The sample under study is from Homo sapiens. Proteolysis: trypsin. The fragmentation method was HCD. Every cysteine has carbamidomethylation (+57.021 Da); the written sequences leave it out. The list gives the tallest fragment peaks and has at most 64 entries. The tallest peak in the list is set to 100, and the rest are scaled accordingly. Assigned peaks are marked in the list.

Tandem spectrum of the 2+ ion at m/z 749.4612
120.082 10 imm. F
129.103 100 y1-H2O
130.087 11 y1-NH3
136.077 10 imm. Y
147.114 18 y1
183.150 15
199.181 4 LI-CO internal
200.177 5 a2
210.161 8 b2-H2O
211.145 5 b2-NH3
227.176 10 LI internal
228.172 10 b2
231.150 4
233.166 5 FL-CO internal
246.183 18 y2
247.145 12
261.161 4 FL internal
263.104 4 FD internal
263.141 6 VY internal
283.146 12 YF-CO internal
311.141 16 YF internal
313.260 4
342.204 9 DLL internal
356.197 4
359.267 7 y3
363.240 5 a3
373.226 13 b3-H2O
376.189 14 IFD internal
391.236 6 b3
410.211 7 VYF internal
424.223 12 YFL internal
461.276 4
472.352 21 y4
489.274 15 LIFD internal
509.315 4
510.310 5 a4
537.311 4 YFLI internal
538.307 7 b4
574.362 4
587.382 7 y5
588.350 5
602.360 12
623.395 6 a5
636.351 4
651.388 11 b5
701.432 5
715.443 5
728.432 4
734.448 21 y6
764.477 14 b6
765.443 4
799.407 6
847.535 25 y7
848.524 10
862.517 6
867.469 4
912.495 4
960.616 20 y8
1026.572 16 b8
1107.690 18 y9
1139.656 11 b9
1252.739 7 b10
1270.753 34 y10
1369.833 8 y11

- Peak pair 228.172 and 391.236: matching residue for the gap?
  The residue mass of tyrosine (Y) is 163.063, which matches the gap of 163.064.

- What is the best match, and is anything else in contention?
  KVYFLIFDLLVK
Assignment confidence: confident, 99%

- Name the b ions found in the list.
  b2, b3, b4, b5, b6, b8, b9 and b10.

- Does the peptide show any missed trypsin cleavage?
  Total missed: 1 (after K1).

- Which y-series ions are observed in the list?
  y1, y2, y3, y4, y5, y6, y7, y8, y9, y10 and y11.